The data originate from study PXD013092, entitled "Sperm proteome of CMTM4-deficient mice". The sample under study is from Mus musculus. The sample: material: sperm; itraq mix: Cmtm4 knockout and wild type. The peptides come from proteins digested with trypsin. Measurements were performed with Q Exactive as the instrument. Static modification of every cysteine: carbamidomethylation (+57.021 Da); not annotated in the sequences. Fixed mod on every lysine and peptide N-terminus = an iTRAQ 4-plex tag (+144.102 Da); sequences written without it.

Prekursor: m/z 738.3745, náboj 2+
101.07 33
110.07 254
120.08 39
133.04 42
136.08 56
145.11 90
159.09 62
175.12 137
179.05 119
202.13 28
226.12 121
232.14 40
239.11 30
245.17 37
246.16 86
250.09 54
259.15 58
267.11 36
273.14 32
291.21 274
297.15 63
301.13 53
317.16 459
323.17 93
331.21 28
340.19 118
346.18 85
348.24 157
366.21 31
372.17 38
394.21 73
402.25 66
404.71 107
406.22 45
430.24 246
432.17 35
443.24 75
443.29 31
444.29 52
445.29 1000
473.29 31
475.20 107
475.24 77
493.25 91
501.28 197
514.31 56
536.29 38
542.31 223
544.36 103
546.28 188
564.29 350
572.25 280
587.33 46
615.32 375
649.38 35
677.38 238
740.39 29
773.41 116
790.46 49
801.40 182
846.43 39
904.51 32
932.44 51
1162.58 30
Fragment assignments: 179.05 y1 +C, 250.09 y2 +A, 475.20 y4 +PQ, 572.25 y5 +P, 259.15 b1 +N, 406.22 b2 +F, 493.25 b3 +S, 564.29 b4 +A, 677.38 b5 +I, 790.46 b6 +I, 475.24 b3-H2O, 546.28 b4-H2O, 536.29 a4, 649.38 a5, 297.15 PQA internal, 323.17 PPQ internal, 394.21 PPQA internal, 101.07 imm Q, 120.08 imm F, 133.04 imm C(cam), 145.11 intact tag
Peptide matches:
- NFSAIINPPQAC (prob. 0.99)
Theoretical neutral mass: 1474.7360 Da
Cleavages seen: 10 of 11
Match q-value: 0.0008
Source protein: Dihydrolipoyllysine-residue acetyltransferase component of pyruvate dehydrogenase complex, mitochondrial (Dlat, Q8BMF4)
Location: 570-581
Taxon: Mus musculus
Neutral mass: 1474.734 Da
Peptide ends: one end was not made by the enzyme